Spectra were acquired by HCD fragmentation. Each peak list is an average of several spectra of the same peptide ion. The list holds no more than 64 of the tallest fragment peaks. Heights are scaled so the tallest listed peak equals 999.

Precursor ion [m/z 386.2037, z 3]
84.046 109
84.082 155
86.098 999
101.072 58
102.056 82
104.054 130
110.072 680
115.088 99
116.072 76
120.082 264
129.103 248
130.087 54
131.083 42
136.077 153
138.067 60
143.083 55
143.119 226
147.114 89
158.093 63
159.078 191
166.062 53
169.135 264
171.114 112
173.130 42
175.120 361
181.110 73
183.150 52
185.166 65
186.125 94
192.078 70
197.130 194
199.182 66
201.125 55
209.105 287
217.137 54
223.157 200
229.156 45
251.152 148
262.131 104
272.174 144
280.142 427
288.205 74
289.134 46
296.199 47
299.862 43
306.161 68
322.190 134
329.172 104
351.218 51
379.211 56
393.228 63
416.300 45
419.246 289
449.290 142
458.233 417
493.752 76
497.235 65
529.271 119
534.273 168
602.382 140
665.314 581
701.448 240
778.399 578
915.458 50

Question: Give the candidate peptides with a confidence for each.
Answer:
- VAAHIMDLMR, 0.99

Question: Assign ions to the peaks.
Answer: y1 175.120, y2 306.161, y3 419.246, y4 534.273, y5 665.314, y6 778.399, y7 915.458, y7^2 458.233, y8^2 493.752, y9^2 529.271, b2 171.114, b4 379.211, y1-NH3 158.093, y2-NH3 289.134, a2 143.119, a4 351.218, int. AA-CO 115.088, int. AA 143.083, int. AH-CO 181.110, int. AH 209.105, int. HI-CO 223.157, int. HI 251.152, int. AAH 280.142, int. AHI 322.190, int. AAHI 393.228, imm L/I 86.098, imm M 104.054, imm H 110.072

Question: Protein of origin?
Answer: Uncharacterized sugar kinase YeiI (yeiI, P33020), residues 34 to 43.

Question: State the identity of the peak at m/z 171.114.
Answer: That's b2 at m/z 171.114, in other words the first 2 residues (VA), charge 1+.

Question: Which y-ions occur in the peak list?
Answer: y1, y2, y3, y4, y5, y6, y7, y8 and y9.